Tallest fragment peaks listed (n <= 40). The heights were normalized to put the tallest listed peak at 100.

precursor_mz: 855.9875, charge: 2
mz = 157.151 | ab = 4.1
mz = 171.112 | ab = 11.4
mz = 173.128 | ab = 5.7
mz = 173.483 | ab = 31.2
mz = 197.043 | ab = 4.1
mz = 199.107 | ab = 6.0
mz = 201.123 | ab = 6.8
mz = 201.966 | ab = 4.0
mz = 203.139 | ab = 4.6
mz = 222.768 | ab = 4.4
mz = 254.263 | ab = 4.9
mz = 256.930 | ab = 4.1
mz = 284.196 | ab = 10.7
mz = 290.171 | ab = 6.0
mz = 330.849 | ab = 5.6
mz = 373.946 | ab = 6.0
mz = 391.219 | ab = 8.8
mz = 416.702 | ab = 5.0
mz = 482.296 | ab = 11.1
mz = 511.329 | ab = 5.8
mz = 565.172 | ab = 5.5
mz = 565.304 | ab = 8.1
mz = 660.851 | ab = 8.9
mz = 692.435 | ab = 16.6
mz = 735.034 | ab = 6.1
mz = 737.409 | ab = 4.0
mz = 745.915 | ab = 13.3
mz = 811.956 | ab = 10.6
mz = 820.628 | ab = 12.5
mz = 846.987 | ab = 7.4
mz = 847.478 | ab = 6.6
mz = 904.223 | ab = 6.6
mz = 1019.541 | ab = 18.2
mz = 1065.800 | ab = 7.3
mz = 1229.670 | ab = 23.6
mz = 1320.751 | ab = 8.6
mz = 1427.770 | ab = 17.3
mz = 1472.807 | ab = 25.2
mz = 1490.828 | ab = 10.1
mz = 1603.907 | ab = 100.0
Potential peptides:
#1 GLLPTPITQQASLTSLA (90%)
Modifications: none
Elemental formula: C76H131N19O25
Backbone bonds with an ion: 7 of 16
Protein: Protein PRRC1 (PRRC1, Q96M27)
Position in protein: 165-181
Protein's organism: Homo sapiens
Precursor neutral mass: 1709.960 Da
Order not fixed by the main ion series: G1-L2, P4-T5, P6-I7, T8-L13, L16-A17
Marked peaks:
b2	171.112
int SL-CO	173.128
int PT	199.107
int SL	201.123
y2	203.139
b3	284.196
y3	290.171
y4	391.219
b5	482.296
b7	692.435
precursor-H2O²⁺	846.987
precursor-NH3²⁺	847.478
y10	1019.541
y12	1229.670
b13	1320.751
y14	1427.770
b15-H2O	1490.828
b16-H2O	1603.907

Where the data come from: Sample source (organism): Homo sapiens. The sample: run type: fraction series; strain: SK-N-MC expressing HLA-A*02:01; material: cells; health: Ewing sarcoma; treatment: untreated; extract: HLA class I peptides (bb7.2 immunoprecipitation); fraction: 3. The peptides were measured without protease digestion. Instrument used: Orbitrap Fusion.